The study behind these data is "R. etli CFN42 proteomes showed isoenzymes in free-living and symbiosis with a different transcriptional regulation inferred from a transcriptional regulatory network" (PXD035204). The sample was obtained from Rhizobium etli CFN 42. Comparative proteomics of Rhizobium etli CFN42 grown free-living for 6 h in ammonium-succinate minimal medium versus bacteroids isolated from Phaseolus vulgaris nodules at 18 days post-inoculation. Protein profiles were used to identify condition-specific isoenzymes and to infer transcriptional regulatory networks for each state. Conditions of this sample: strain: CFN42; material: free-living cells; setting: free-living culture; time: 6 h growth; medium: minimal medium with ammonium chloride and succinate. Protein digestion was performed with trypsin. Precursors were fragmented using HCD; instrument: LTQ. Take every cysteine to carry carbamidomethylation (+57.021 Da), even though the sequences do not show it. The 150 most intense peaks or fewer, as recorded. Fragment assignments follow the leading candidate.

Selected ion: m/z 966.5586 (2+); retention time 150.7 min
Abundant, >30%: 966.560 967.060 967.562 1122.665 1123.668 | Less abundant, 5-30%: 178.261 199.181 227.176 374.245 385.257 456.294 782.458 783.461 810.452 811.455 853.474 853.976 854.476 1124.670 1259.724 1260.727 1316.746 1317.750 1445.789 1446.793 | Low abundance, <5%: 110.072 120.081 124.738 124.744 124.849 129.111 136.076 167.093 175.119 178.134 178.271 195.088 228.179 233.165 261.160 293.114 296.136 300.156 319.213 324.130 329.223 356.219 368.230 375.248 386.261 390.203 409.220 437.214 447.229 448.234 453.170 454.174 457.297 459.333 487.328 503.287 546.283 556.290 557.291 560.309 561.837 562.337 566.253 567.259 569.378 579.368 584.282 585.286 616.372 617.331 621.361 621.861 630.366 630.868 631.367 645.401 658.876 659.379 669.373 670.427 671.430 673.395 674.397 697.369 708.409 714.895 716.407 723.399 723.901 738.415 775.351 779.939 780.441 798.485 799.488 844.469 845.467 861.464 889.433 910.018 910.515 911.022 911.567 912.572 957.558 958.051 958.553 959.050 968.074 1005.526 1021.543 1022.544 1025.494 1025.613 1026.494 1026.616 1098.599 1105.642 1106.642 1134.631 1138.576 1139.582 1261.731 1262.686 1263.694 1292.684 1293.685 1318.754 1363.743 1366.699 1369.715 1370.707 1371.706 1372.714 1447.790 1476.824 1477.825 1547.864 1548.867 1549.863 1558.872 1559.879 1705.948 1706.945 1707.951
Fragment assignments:
y1	175.119
y3	385.257
y4	456.294
y5	569.378
y6	670.427
y7	798.485
y8	911.567
y9	1025.613
y10	1122.665
y10^2	561.837
y11	1259.724
y11^2	630.366
y12	1316.746
y12^2	658.876
y13	1445.789
y13^2	723.399
y14	1558.872
y14^2	779.939
y15	1705.948
y15^2	853.474
y16^2	910.018
b2	227.176
b3	374.245
b4	487.328
b5	616.372
b6	673.395
b7	810.452
b9	1021.543
b10	1134.631
b11	1262.686
b12	1363.743
b13	1476.824
b14	1547.864
y3-NH3	368.230
y10-NH3	1105.642
y11-H2O^2	621.361
y15-H2O^2	844.469
a2	199.181
a4	459.333
a6	645.401
a7	782.458
a10	1106.642
prec-H2O^2	957.558
prec-NH3^2	958.051
prec^2	966.560
int GH-CO	167.093
int GH	195.088
int IF-CO	233.165
int IF	261.160
int LEG	300.156
int EGH	324.130
int FLE	390.203
int LEGH	437.214
int IFLE	503.287
Imm-H	110.072
Imm-F	120.081
b2 iso1	228.179
b3 iso1	375.248
y3 iso1	386.261
y4 iso1	457.297
y10^2 iso1	562.337
y11-H2O^2 iso1	621.861
y11^2 iso1	630.868
y11^2 iso2	631.367
y12^2 iso1	659.379
y6 iso1	671.430
b6 iso1	674.397
y13^2 iso1	723.901
y14^2 iso1	780.441
a7 iso1	783.461
y7 iso1	799.488
b7 iso1	811.455
y15^2 iso1	853.976
y15^2 iso2	854.476
y16^2 iso1	910.515
y16^2 iso2	911.022
y8 iso1	912.572
prec-NH3^2 iso1	958.553
prec-NH3^2 iso2	959.050
prec^2 iso1	967.060
prec^2 iso2	967.562
b9 iso1	1022.544
y9 iso1	1026.616
y10 iso1	1123.668
y10 iso2	1124.670
y11 iso1	1260.727
y11 iso2	1261.731
b11 iso1	1263.694
y12 iso1	1317.750
y12 iso2	1318.754
y13 iso1	1446.793
y13 iso2	1447.790
b13 iso1	1477.825
b14 iso1	1548.867
b14 iso2	1549.863
y14 iso1	1559.879
y15 iso1	1706.945
y15 iso2	1707.951
Peptide candidates:
1. IIFLEGHPNLQTLAPLR (0.99)
Modified residues: none
Chemical formula: C90H146N24O23
Calculated mass: 1931.0993 Da
Share of listed intensity explained: 87%
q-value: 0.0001
Species: Rhizobium etli
Measured neutral mass: 1931.103 Da